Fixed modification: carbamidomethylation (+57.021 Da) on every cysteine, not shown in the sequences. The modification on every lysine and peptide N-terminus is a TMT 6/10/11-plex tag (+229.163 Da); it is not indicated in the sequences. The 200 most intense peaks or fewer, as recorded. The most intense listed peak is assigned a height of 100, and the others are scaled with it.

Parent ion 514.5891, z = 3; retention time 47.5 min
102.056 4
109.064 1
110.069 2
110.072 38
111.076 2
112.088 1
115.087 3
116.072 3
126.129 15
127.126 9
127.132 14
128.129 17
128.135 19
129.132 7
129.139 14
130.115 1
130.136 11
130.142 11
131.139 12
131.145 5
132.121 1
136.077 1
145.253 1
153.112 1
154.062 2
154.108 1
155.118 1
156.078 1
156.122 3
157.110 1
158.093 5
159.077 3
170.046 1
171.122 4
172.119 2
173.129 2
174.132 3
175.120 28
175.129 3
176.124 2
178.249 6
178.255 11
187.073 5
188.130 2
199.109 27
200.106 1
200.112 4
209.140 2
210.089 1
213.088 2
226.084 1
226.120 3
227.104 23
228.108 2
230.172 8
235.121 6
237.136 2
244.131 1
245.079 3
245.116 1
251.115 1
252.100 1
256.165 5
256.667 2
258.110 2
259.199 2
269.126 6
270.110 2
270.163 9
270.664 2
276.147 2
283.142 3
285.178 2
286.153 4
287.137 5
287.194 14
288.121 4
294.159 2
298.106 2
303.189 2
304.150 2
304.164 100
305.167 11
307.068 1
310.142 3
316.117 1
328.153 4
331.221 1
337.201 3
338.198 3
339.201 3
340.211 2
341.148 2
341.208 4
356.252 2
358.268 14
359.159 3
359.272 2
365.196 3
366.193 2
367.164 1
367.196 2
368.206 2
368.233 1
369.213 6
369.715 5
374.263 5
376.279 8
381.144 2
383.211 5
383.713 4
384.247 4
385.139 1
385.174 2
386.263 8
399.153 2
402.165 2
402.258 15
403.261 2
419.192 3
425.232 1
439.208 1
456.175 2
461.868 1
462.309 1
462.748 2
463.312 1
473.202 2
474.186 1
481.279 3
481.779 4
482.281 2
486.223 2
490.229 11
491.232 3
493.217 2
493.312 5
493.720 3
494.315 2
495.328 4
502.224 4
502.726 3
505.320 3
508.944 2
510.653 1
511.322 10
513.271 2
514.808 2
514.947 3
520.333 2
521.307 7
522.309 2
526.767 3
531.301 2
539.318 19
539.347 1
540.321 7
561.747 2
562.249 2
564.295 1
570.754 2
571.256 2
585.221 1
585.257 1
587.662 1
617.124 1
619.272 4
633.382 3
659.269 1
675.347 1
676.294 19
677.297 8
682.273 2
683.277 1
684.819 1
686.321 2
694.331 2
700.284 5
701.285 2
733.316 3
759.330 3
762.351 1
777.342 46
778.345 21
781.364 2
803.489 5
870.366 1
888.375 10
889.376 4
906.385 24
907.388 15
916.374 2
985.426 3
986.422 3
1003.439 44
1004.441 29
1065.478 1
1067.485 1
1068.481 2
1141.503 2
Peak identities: Imm-E = 102.056 | Imm-H = 110.072 | Imm-H 13C = 111.076 | Imm-R-NH3 = 112.088 | reporter = 126.129 | reporter = 127.126 | reporter = 127.132 | reporter = 128.129 | reporter = 128.135 | reporter = 129.132 | reporter = 129.139 | reporter = 130.136 | reporter = 130.142 | reporter = 131.139 | reporter = 131.145 | y1-H2O = 157.110 | y1-NH3 = 158.093 | internal TG = 159.077 | y1 = 175.120 | y1 13C = 176.124 | internal GE = 187.073 | internal PE-CO = 199.109 | internal PE-CO 13C = 200.112 | internal PE = 227.104 | internal PE 13C = 228.108 | cleaved tag = 230.172 | internal DE = 245.079 | internal H[+15.9949]P = 251.115 | internal GEA = 258.110 | a1 = 259.199 | internal ETG-H2O = 270.110 | b3++ = 270.163 | b3++ 13C = 270.664 | y2-H2O = 286.153 | y2-NH3 = 287.137 | b1 = 287.194 | internal ETG = 288.121 | internal EAD-H2O = 298.106 | y2 = 304.164 | y2 13C = 305.167 | y5++ = 310.142 | internal EAD = 316.117 | internal PET = 328.153 | a2 = 358.268 | internal TGEA = 359.159 | a2 13C = 359.272 | b5++ = 383.211 | b5++ 13C = 383.713 | internal PETG = 385.174 | b2 = 386.263 | y3-NH3 = 402.165 | y3 = 419.192 | y4-NH3 = 473.202 | y4 = 490.229 | y4 13C = 491.232 | y9-H2O++ = 493.217 | y9++ = 502.224 | y9++ 13C = 502.726 | a3 = 511.322 | b3-H2O = 521.307 | b3-H2O 13C = 522.309 | b8++ = 526.767 | b3 = 539.318 | b3 13C = 540.321 | internal PETGEA = 585.257 | y5 = 619.272 | y6-NH3 = 659.269 | y6 = 676.294 | y6 13C = 677.297 | y7-H2O = 759.330 | y7 = 777.342 | y7 13C = 778.345 | y8-H2O = 888.375 | y8-H2O 13C = 889.376 | y8 = 906.385 | y8 13C = 907.388 | y9-H2O = 985.426 | y9-NH3 = 986.422 | y9 = 1003.439 | y9 13C = 1004.441
Best match: GVH[+15.9949]PETGEADER
Chance of being right: 0.65

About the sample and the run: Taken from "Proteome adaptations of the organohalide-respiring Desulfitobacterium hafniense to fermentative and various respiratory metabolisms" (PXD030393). Species of origin: Desulfitobacterium hafniense DCB-2. Digest: trypsin. Instrument: Orbitrap Fusion Lumos; fragmentation: HCD.